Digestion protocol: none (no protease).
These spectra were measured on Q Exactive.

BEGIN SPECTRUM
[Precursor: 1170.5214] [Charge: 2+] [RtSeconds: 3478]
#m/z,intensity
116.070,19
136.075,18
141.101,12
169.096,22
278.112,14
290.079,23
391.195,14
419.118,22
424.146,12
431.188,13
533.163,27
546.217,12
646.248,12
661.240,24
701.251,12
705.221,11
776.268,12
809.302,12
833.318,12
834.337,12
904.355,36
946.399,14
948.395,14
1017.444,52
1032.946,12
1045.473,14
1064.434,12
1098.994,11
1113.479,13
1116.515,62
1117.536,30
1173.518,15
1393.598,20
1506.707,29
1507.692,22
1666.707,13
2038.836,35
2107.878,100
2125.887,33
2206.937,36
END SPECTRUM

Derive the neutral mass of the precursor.
In daltons, 2339.028, from (m/z − 1.00728) × 2.

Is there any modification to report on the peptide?
Yes, this peptide carries carbamidomethylation on C15.

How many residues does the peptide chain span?
The peptide is 21 residues long.

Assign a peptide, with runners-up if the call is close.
{"APFDDDDKIVGGYIC(cam)EENSVP": "confident"}

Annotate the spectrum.
116.070 = y1; 136.075 = imm. Y; 141.101 = a2; 169.096 = b2; 278.112 = int GGY; 290.079 = int C(cam)E; 391.195 = int GGYI; 419.118 = int C(cam)EE; 431.188 = b4; 533.163 = int C(cam)EEN; 546.217 = b5; 661.240 = b6; 776.268 = b7; 834.337 = y7; 904.355 = b8; 946.399 = y17-18^2+; 1017.444 = b9; 1116.515 = b10; 1173.518 = b11; 1393.598 = b13; 1506.707 = b14; 1666.707 = b15; 2038.836 = b18; 2107.878 = b19-18; 2125.887 = b19; 2206.937 = b20-18

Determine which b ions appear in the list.
b2, b4, b5, b6, b7, b8, b9, b10, b11, b13, b14, b15, b18 and b19.

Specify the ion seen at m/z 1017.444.
The peak at m/z 1017.444 is assigned to b9, which represents the first 9 residues (APFDDDDKI), charge 1+.

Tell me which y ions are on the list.
y1 and y7.

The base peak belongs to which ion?
The ion b19-18 accounts for m/z 2107.878: the first 19 residues (APFDDDDKIVGGYICEENS), charge 1+ after loss of water.